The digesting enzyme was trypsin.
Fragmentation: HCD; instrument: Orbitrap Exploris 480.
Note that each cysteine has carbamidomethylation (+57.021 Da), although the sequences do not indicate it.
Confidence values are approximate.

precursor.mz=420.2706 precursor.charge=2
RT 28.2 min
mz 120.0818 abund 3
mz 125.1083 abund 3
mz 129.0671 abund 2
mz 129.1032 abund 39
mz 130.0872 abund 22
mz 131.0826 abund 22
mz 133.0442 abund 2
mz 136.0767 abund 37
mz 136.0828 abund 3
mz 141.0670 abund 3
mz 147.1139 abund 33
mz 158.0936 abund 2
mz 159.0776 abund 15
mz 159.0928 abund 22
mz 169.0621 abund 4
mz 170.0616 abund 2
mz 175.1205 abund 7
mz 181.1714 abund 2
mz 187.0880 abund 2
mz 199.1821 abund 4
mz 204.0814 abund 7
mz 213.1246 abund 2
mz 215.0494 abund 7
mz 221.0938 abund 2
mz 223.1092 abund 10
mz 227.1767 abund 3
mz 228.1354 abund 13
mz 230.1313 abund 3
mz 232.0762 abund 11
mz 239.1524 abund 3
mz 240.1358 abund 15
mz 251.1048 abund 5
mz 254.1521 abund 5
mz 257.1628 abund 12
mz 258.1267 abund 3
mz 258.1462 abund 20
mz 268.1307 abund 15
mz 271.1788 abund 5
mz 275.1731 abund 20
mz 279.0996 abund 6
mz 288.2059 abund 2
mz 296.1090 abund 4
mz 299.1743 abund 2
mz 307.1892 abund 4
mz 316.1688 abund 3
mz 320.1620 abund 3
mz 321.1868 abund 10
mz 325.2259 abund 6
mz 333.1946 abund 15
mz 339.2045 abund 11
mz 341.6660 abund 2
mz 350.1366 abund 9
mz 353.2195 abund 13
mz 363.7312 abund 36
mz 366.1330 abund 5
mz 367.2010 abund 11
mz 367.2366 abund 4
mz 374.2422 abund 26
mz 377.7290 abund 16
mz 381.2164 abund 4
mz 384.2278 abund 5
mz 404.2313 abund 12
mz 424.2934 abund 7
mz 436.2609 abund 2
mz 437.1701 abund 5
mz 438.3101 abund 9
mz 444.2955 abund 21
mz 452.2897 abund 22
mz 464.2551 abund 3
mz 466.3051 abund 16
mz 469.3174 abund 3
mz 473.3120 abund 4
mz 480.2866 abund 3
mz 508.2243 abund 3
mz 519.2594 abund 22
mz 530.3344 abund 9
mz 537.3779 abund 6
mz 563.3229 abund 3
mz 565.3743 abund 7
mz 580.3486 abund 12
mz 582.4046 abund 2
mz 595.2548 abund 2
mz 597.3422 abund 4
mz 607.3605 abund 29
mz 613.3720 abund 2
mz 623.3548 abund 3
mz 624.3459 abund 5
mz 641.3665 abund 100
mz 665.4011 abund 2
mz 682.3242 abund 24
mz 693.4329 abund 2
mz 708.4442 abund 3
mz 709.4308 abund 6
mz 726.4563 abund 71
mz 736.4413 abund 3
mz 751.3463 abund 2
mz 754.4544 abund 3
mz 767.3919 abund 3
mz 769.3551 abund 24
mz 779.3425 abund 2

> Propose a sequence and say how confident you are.
ILT[Dehydrated]GVVQK
Posterior probability: 90%

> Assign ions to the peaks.
y1-H2O: 129.1032
y1-NH3: 130.0872
y1: 147.1139
a2: 199.1821
b2: 227.1767
int. T[Dehydrated]GV: 240.1358
int. LT[Dehydrated]G: 254.1521
y2-H2O: 257.1628
y2-NH3: 258.1462
y2: 275.1731
y6++: 307.1892
int. T[Dehydrated]GVV: 339.2045
int. LT[Dehydrated]GV: 353.2195
y7++: 363.7312
b4: 367.2366
y3: 374.2422
int. GVVQ: 384.2278
a5: 438.3101
b5: 466.3051
y4: 473.3120
y5: 530.3344
a6: 537.3779
b6: 565.3743
y6: 613.3720
b7: 693.4329
y7-H2O: 708.4442
y7-NH3: 709.4308
y7: 726.4563